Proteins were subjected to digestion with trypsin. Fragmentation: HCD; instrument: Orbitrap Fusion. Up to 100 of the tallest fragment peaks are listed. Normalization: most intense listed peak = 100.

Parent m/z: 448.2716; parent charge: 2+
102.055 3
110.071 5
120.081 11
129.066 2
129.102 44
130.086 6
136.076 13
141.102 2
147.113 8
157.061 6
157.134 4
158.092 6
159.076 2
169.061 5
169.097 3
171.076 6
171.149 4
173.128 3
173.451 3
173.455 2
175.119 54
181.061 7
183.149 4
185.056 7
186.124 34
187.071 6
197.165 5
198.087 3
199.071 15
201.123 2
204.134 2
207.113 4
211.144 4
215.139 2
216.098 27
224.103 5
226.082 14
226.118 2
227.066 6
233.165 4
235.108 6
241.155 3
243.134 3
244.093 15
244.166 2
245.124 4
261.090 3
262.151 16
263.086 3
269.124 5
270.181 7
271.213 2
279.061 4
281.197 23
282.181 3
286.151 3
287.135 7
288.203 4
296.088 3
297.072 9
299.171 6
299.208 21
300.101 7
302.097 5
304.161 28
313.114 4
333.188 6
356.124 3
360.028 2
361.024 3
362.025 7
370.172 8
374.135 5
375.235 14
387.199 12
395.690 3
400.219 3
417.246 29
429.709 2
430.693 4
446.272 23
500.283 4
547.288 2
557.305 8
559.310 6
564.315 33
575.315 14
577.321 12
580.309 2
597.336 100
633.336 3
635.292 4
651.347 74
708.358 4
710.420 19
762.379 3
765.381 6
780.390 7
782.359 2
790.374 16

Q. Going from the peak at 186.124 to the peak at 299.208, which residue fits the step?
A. A gap of 113.084 fits leucine or isoleucine (L/I), residue mass 113.084.

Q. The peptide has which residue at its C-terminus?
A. Residue: arginine (R).

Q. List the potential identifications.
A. GKLPLPDR
Probability: 0.99

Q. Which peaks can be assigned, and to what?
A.
175.119 → y1
387.199 → y3
500.283 → y4
597.336 → y5
299.171 → y5^2+
710.420 → y6
186.124 → b2
299.208 → b3
158.092 → y1-NH3
370.172 → y3-NH3
580.309 → y5-NH3
169.097 → b2-NH3
281.197 → b3-H2O
282.181 → b3-NH3
271.213 → a3
Probable co-eluting peptide: NESFIER (2+, m/z 447.72): b2 244.093, y2 304.161, y3 417.246, y4 564.315, y5 651.347, y6 780.390